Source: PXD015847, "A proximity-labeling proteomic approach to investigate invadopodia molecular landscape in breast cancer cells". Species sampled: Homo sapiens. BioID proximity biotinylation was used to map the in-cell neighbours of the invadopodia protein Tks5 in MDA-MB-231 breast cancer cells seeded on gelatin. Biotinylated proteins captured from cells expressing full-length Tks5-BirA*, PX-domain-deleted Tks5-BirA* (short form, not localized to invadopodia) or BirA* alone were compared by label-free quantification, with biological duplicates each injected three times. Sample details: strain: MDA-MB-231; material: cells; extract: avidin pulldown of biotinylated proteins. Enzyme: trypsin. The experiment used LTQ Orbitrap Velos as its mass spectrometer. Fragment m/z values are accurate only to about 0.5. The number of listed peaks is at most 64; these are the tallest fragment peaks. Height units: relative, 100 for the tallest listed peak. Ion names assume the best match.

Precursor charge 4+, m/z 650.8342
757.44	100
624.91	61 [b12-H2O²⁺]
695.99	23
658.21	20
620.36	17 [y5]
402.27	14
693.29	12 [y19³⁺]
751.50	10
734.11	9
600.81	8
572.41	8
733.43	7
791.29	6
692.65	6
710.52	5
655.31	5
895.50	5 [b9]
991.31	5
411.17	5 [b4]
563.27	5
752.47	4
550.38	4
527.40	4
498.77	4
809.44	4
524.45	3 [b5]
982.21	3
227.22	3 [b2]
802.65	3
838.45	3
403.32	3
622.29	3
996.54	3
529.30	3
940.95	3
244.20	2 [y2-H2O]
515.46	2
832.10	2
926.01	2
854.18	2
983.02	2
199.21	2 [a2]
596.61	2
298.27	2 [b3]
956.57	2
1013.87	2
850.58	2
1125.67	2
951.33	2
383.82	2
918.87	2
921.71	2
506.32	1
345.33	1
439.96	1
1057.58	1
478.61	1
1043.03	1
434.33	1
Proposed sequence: LIALLANGEFHSGEQLGETLGM[+57.0215]SR (unlikely); else LIALLANGEFH[+57.0215]SGEQLGETLGMSR (unlikely); else LIALLANGE[+57.0215]FHSGEQLGETLGMSR (unlikely); else LIALLANGEFHSGEQLGE[+57.0215]TLGMSR (unlikely)
Precursor neutral mass: 2599.308 Da